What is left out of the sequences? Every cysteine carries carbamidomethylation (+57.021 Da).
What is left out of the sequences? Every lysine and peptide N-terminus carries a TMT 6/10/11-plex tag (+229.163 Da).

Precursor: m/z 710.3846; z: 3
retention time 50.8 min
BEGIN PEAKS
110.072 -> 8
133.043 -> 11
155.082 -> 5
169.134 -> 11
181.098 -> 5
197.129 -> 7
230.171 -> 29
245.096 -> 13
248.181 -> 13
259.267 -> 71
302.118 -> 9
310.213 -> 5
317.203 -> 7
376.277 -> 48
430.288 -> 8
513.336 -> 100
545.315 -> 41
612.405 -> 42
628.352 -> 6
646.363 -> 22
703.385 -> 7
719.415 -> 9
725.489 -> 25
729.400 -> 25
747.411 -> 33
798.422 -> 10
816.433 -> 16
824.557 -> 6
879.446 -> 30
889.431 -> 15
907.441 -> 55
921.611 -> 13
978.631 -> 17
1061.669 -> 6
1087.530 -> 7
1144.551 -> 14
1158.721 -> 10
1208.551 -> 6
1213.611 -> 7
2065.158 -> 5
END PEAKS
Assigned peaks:
| m/z | ion |
|---|---|
| 376.277 | y1 |
| 513.336 | y2 |
| 612.405 | y3 |
| 725.489 | y4 |
| 824.557 | y5 |
| 921.611 | y6 |
| 978.631 | y7 |
| 317.203 | b1 |
| 430.288 | b2 |
| 545.315 | b3 |
| 646.363 | b4 |
| 747.411 | b5 |
| 907.441 | b6 |
| 1208.551 | b9 |
| 1061.669 | y8-CH4SO |
| 1158.721 | y9-CH4SO |
| 628.352 | b4-H2O |
| 729.400 | b5-H2O |
| 889.431 | b6-H2O |
| 1087.530 | b8-CH4SO |
| 1144.551 | b9-CH4SO |
| 719.415 | a5 |
| 879.446 | a6 |
| 155.082 | internal GP |
| 169.134 | internal PV-CO |
| 197.129 | internal PV |
| 245.096 | internal PM[Oxidation] |
| 302.118 | internal PM[Oxidation]G |
| 310.213 | internal PVL |
| 110.072 | imm H |
| 133.043 | imm C(cam) |
| 230.171 | whole tag |
Sequences that fit: {"SLDTTCPM[Oxidation]GPVLVHK": 0.90}
Bond coverage: 13 of 14
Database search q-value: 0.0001
From protein: Oxaloacetate tautomerase YisK (yisK, O06724)
Position in protein: 197-211
Protein's organism: Bacillus subtilis
Residues the ladder does not order: P7-M8

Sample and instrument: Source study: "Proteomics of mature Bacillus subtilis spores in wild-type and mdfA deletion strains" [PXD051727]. The sample material stems from Bacillus subtilis PY79. Sample details: strain: PY79; material: mature spores; extract: high pH reversed-phase peptide fraction; fraction: 5. Protease used: trypsin. Which instrument? Orbitrap Fusion.